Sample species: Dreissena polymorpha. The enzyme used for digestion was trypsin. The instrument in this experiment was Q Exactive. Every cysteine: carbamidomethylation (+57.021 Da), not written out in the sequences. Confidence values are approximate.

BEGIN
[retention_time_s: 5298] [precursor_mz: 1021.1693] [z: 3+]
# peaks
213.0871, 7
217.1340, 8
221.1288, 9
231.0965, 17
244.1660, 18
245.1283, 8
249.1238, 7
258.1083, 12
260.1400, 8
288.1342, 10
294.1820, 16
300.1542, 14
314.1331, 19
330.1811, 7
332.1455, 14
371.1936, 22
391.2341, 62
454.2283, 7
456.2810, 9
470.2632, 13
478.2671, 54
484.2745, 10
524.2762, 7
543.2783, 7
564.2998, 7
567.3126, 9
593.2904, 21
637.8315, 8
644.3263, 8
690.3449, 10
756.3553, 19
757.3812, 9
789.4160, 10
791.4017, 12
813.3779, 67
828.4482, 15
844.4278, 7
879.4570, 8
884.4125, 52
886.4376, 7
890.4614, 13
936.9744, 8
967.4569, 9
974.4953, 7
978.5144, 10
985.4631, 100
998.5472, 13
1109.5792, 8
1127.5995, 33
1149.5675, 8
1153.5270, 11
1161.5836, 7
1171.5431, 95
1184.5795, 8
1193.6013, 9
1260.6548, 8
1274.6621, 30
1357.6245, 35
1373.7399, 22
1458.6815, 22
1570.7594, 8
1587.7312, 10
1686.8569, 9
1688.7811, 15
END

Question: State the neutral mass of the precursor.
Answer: 3060.486 Da, the result of (m/z minus 1.00728) times 3.

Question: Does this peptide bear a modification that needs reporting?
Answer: No, nothing to report.

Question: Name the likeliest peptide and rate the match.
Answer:
* LGEALTKDGLEFVTETWWTAGYDSPFK | high, 99%

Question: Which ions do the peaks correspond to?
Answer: y9 (985.4631), y10 (1171.5431), y7 (813.3779), y3 (391.2341), y4 (478.2671), y8 (884.4125), y11 (1357.6245), b11 (1127.5995), b12 (1274.6621), b4 (371.1936), y12 (1458.6815), b13 (1373.7399), y5 (593.2904), y6 (756.3553), internal TET-H2O (314.1331), internal TE (231.0965), y2 (294.1820), b8 (828.4482), y14 (1688.7811), internal TET (332.1455), b3 (300.1542), b10 (998.5472), internal GEA (258.1083), y10-H2O (1153.5270), y13 (1587.7312), b5 (484.2745), internal TW (288.1342), a5 (456.2810), b6-H2O (567.3126), y9-H2O (967.4569), b16-H2O (1686.8569), b17-H2O++ (936.9744), b12++ (637.8315), b11-H2O (1109.5792), internal PF-CO (217.1340), internal TW-CO (260.1400), internal PF (245.1283), internal TE-H2O (213.0871), b16-NH3++ (844.4278), b11++ (564.2998)

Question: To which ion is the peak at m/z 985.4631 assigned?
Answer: The signal at m/z 985.4631 corresponds to y9, namely the last 9 residues (TAGYDSPFK), charge 1+.

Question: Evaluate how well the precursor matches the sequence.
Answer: The theoretical m/z is 1021.1658, which gives an error of +3.4 ppm.

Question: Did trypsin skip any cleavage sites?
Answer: 1 missed: after K7.

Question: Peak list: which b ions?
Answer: b3, b4, b5, b8, b10, b11, b12 and b13.